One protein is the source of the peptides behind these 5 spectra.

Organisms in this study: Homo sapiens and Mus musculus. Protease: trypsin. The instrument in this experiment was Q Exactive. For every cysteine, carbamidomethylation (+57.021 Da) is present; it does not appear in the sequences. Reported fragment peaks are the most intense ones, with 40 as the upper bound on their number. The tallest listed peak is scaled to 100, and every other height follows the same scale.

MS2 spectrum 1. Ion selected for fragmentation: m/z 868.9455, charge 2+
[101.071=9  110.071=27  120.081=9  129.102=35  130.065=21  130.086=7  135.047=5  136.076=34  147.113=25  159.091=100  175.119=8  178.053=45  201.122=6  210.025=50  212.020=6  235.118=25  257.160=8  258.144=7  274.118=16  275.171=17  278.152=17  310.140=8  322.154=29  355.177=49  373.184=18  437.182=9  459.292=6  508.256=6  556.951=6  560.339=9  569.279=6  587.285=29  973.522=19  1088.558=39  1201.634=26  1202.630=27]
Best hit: VSWYLDGNEITAIQK
Confidence: 99%
Also possible: none
Peak labels:
  159.09 imm. W
  355.18 b3-H2O
  1088.56 y10
  129.10 y1-H2O
  136.08 imm. Y
  1202.63 y11 M+1
  1201.63 y11
  147.11 y1
  973.52 y9
  373.18 b3
  275.17 y2
  274.12 SW internal
  560.34 y5
  101.07 imm. Q
  437.18 SWY internal
  257.16 y2-H2O
  258.14 y2-NH3
  130.09 y1-NH3
  459.29 y4

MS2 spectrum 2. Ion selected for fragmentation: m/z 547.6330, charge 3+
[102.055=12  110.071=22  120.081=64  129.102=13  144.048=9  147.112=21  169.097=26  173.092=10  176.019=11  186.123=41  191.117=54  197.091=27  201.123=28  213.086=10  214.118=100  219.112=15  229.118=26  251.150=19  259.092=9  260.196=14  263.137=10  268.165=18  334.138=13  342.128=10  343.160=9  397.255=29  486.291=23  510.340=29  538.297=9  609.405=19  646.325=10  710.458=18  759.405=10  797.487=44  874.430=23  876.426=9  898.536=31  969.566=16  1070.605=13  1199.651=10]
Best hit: VNVEETATSTVLHIK
Confidence: 99%
Also possible: none
Peak labels:
  214.12 b2
  797.49 y7
  186.12 a2
  898.54 y8
  510.34 y4
  397.26 y3
  201.12 TV internal
  197.09 b2-NH3
  229.12 VE internal
  110.07 imm. H
  147.11 y1
  609.41 y5
  251.15 LH internal
  710.46 y6
  969.57 y9
  260.20 y2
  129.10 y1-H2O
  1070.61 y10
  102.06 imm. E
  1199.65 y11
  173.09 TA internal
  259.09 EE internal
  343.16 NVE internal

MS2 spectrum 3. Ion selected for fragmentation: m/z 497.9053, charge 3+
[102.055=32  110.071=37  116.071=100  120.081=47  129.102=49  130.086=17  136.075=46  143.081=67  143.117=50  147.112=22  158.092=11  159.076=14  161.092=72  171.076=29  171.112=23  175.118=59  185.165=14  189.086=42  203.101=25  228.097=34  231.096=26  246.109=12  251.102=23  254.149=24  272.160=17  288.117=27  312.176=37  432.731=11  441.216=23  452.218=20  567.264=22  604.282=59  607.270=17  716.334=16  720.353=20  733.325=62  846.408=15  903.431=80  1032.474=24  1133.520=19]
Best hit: STGLTEGLEYEHR
Confidence: 99%
Also possible: none
Peak labels:
  903.43 y7
  161.09 a2
  733.33 y5
  604.28 y4
  175.12 y1
  143.12 GL-CO internal
  136.08 imm. Y
  189.09 b2
  110.07 imm. H
  312.18 y2
  228.10 b3-H2O
  102.06 imm. E
  171.08 b2-H2O
  288.12 TEG internal
  231.10 TE internal
  203.10 TE-CO internal
  1032.47 y8
  254.15 TGL-H2O internal
  171.11 GL internal
  441.22 y3
  567.26 y9++
  452.22 y7++
  1133.52 y9
  272.16 TGL internal
  846.41 y6
  159.08 TG internal
  246.11 b3
  158.09 y1-NH3

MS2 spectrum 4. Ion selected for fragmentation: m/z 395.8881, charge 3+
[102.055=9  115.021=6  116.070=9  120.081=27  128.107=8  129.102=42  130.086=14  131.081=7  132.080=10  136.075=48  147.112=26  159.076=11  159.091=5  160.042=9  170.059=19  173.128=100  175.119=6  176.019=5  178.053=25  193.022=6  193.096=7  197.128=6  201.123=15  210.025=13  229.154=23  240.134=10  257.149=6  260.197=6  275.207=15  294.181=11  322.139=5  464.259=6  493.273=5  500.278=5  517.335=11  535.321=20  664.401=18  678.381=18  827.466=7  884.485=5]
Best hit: SITGYFLEKK
Confidence: 99%
Also possible: none
Peak labels:
  173.13 a2
  136.08 imm. Y
  129.10 y1-H2O
  120.08 imm. F
  147.11 y1
  664.40 y5
  275.21 y2
  201.12 b2
  130.09 y1-NH3
  159.08 TG internal
  517.34 y4
  102.06 imm. E
  131.08 TG-CO internal
  827.47 y6
  493.27 y8++
  322.14 TGY internal
  884.49 y7

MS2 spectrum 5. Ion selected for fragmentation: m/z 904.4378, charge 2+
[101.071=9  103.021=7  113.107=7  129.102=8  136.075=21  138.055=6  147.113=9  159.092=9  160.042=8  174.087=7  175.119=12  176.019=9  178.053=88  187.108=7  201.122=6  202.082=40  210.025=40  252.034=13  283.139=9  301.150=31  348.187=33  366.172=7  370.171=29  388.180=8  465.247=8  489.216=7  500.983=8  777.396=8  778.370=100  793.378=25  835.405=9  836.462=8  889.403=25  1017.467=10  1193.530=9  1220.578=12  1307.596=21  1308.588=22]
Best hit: NSVSLSWQQPAFDGGSK
Confidence: 90%
Also possible: none
Peak labels:
  778.37 y8
  202.08 b2
  348.19 y4
  301.15 b3
  370.17 b4-H2O
  889.40 y9-NH3
  1307.60 y12
  1220.58 y11
  1017.47 y10-NH3
  159.09 imm. W
  283.14 b3-H2O
  147.11 y1
  101.07 imm. Q
  388.18 b4
  129.10 y1-H2O
  187.11 SV internal
  174.09 a2
  201.12 SL internal

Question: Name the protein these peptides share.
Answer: Titin (TTN, Q8WZ42, Homo sapiens).